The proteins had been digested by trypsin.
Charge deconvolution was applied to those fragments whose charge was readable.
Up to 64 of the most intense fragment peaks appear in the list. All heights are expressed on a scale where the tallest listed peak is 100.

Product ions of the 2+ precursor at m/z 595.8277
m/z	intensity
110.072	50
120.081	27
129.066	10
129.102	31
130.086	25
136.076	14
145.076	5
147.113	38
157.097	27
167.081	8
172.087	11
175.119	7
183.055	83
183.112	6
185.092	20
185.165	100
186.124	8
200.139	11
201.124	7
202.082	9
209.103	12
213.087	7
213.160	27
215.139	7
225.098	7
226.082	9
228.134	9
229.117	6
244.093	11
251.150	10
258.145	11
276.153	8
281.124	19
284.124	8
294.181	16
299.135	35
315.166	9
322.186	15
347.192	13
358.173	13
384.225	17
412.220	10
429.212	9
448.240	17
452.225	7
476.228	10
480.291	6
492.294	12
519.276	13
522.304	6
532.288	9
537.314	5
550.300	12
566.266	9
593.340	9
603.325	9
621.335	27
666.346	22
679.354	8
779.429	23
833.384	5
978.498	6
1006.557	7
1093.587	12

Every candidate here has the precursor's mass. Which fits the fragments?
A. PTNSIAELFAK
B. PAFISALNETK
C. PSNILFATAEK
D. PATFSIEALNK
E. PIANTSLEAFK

Answer: C

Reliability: 90%
Labelled peaks: 120.081 [Imm-F], 129.102 [y1-H2O], 130.086 [y1-NH3], 147.113 [y1], 157.097 [a2], 167.081 [b2-H2O], 185.092 [b2], 258.145 [y2-H2O], 276.153 [y2], 281.124 [b3-H2O], 299.135 [b3], 315.166 [int SNI], 347.192 [y3], 384.225 [a4], 412.220 [b4], 448.240 [y4], 519.276 [y5], 666.346 [y6], 779.429 [y7], 1006.557 [y9], 1093.587 [y10]